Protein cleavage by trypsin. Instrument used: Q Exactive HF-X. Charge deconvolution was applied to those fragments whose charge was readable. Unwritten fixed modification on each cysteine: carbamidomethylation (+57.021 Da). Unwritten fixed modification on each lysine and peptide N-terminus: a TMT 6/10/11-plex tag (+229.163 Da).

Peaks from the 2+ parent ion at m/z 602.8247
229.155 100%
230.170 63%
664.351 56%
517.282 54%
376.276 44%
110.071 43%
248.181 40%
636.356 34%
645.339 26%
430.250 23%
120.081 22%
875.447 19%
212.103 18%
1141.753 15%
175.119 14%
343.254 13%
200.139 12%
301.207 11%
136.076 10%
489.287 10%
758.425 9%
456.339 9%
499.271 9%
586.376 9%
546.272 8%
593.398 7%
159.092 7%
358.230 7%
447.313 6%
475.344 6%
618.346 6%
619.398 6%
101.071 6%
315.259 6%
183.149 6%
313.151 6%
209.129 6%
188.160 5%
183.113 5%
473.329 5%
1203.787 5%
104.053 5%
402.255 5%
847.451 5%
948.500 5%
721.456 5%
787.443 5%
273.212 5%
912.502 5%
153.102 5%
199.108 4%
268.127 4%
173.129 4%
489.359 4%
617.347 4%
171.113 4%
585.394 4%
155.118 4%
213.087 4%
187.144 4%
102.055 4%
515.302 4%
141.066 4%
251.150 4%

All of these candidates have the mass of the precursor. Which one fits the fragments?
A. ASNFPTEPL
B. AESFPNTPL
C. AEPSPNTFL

Option B: AESFPNTPL. b and y ions that find a matching peak: 3 for A, 6 for B and 2 for C.

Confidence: 98%
Assignments: {"y2+": 229.155, "cleaved tag": 230.170, "b4+": 664.351, "b3+": 517.282, "a4+": 636.356, "b2+": 430.250, "immonium F": 120.081, "b6+": 875.447, "b1+": 301.207, "a3+": 489.287, "b3-H2O+": 499.271, "int. PNT": 313.151, "a2+": 402.255, "a6+": 847.451, "a1+": 273.212, "immonium E": 102.055}